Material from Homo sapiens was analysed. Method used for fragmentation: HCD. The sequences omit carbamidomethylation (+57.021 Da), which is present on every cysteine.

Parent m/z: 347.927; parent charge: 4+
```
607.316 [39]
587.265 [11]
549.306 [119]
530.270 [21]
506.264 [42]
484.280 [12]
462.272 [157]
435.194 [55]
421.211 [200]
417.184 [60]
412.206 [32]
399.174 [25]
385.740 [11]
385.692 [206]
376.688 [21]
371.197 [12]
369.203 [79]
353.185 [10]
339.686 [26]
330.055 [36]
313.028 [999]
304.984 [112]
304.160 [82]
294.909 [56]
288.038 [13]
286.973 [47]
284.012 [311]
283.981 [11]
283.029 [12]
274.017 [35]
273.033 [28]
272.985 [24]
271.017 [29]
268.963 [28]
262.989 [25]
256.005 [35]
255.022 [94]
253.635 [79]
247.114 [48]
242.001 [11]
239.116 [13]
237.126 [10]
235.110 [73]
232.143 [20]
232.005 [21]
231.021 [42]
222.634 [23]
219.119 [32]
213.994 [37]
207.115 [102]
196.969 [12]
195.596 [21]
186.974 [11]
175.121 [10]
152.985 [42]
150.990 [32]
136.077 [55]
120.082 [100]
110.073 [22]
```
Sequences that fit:
1. M(+15.99)VTSLAYTHHGR, probability 0.99
Modifications: oxidation on M1 | Monoisotopic mass: 1387.6667 Da | Intensity explained: 29% | From protein: 26S proteasome non-ATPase regulatory subunit 5 (PSMD5, Q16401) | Species: Homo sapiens | Measured neutral mass: 1387.679 Da
Assigned peaks:
175.121  y_1+
232.143  y_2+
369.203  y_3+
506.264  y_4+
253.635  y_4++
607.316  y_5+
304.160  y_5++
385.692  y_6++
421.211  y_7++
247.114  b_2+
435.194  b_4+
376.688  y_6-H2O++
412.206  y_7-H2O++
371.197  b_4-CH4SO+
417.184  b_4-H2O+
484.280  b_5-CH4SO+
530.270  b_5-H2O+
219.119  a_2+
110.073  imm(H)
136.077  imm(Y)